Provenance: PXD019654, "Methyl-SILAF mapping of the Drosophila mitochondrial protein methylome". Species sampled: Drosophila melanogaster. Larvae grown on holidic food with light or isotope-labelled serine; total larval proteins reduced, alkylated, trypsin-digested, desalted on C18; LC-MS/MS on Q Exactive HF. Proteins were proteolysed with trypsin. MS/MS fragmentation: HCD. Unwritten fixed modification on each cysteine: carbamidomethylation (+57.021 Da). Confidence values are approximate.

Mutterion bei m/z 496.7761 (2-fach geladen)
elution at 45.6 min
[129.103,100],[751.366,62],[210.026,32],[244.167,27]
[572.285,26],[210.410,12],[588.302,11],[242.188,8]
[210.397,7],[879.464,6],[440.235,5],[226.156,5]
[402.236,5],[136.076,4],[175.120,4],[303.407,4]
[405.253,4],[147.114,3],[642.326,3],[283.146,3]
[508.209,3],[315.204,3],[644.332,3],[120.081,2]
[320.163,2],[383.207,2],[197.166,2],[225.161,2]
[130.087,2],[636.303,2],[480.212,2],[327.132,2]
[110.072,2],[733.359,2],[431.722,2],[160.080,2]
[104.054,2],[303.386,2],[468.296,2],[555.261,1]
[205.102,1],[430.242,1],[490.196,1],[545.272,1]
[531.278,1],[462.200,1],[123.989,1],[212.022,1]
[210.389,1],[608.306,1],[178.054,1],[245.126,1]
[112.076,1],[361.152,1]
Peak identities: y1-H2O (129.103), y1-NH3 (130.087), Imm-Y (136.076), y1 (147.114), b2-NH3 (225.161), y2-H2O (226.156), b2 (242.188), y2 (244.167), y3 (315.204), y4 (402.236), b3 (405.253), y8-NH3 2+ (431.722), y8 2+ (440.235), y5 (531.278), y6 (588.302), y7-H2O (733.359), y7 (751.366), y8 (879.464)
Putative peptide: IKYGESAPK
How sure: 99%
PTMs: none
Formula: C45H73N11O14
Bonds covered: 8 of 8
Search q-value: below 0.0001
From protein: Cytochrome c oxidase assembly factor 3, mitochondrial (Ccdc56, P0DKM0)
Residues: 10-18
Precursor neutral mass: 991.538 Da
Residues whose order the peaks leave open: none